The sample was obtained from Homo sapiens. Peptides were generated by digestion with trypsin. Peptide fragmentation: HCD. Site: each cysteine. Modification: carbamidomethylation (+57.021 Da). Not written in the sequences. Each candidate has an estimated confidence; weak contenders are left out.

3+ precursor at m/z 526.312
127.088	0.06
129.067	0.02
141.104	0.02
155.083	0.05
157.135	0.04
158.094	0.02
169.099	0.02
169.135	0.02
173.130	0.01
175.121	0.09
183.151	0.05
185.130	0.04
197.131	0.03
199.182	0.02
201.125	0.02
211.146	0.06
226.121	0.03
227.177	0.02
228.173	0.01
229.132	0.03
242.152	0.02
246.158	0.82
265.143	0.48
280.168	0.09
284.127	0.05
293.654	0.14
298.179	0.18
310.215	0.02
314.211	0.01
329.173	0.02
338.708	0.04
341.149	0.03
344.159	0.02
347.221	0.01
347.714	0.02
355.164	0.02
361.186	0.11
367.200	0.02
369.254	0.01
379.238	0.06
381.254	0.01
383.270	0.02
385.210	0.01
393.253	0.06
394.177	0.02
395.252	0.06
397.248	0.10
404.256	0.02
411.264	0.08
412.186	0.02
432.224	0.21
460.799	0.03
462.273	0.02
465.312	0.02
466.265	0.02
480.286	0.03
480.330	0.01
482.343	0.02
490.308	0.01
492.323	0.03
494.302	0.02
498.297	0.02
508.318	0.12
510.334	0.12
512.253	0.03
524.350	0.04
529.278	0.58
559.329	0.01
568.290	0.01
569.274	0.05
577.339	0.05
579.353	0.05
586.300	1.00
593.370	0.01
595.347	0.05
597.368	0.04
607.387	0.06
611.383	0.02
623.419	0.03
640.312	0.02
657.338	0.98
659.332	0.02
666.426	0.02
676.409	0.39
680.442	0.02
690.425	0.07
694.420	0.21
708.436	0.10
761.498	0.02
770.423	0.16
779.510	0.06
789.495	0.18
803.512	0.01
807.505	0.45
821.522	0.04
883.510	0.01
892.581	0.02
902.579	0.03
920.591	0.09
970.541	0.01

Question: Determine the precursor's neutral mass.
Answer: Take the m/z, subtract 1.00728, multiply what remains by 3, and you get 1575.914 Da.

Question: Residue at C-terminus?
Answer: Residue: arginine (R).

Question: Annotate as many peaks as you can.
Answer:
127.09	int(GP-CO)
129.07	int(AG)
141.10	int(PA-CO)
155.08	int(GP)
157.14	int(LA-CO)
158.09	y1-NH3
169.10	int(PA)
169.14	a2
173.13	int(LS-CO)
175.12	y1
183.15	int(PL-CO)
185.13	int(LA)
197.13	b2
199.18	int(LL-CO)
201.13	int(LS)
211.15	int(PL)
226.12	int(AGP)
227.18	int(LL)
229.13	y2-NH3
242.15	int(LAG)
246.16	y2
265.14	y5++
280.17	int(PLS-H2O)
284.13	int(PAD)
293.65	y6++
298.18	int(PLS)
310.22	b3
314.21	int(LSL)
329.17	y7++
341.15	int(GPAD)
344.16	y3-NH3
355.16	int(PADA)
361.19	y3
369.25	a4
379.24	b4-H2O
385.21	int(SPLS)
397.25	b4
411.26	int(LSPL)
432.22	y4
494.30	b5
508.32	int(PLSPL)
512.25	y5-NH3
524.35	int(PLSLL)
529.28	y5
568.29	y6-H2O
569.27	y6-NH3
586.30	y6
595.35	int(PLSPLS)
607.39	b6
640.31	y7-NH3
657.34	y7
666.43	a7
676.41	b7-H2O
694.42	b7
770.42	y8
779.51	a8
789.50	b8-H2O
807.51	b8
883.51	y9
902.58	b9-H2O
920.59	b9
970.54	y10

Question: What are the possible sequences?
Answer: VPLSPLSLLAGPADAR [firm]